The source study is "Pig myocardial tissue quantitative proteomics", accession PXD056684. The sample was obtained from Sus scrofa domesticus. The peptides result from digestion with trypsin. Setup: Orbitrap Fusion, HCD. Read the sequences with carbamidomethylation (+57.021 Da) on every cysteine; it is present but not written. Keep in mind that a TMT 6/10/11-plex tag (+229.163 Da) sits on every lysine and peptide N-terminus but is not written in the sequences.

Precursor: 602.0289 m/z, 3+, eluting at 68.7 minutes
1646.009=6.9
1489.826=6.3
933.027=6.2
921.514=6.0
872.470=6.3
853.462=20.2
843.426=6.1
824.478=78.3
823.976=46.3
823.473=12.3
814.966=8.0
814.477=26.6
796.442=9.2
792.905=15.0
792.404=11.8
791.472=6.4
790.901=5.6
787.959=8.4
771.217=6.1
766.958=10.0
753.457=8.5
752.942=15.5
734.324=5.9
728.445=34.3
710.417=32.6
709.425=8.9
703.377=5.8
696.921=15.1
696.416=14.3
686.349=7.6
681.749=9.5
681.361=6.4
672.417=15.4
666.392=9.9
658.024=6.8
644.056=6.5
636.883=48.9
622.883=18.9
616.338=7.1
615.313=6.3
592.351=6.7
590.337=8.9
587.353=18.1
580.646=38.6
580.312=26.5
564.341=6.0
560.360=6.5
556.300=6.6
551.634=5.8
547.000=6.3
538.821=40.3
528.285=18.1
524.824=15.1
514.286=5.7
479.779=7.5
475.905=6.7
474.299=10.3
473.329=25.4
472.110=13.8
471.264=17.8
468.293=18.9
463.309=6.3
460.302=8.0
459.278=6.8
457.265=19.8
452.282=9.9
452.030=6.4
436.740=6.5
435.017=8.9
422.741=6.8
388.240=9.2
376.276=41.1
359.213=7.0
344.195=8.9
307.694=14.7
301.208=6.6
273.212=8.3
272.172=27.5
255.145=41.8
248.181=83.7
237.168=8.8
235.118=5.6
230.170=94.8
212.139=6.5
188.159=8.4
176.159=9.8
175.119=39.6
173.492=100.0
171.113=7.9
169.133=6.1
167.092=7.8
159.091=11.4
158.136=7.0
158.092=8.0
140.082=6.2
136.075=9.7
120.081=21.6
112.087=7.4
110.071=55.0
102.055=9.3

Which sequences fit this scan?
ASTTKEPVFIPR - confident, 99%

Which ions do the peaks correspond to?
175.119 y_1 +R, 272.172 y_2 +P, 728.445 y_6, 301.208 b_1 +A, 388.240 b_2 +S, 590.337 b_4 +TT, 474.299 b_5^2 +K, 538.821 b_6^2 +E, 587.353 b_7^2 +P, 636.883 b_8^2 +V, 710.417 b_9^2 +F, 766.958 b_10^2 +I, 158.092 y_1-NH3, 255.145 y_2-NH3, 273.212 a_1, 344.195 PVF internal, 560.360 TTK internal, 102.055 immonium E, 112.087 immonium R-NH3, 120.081 immonium F, 230.170 intact tag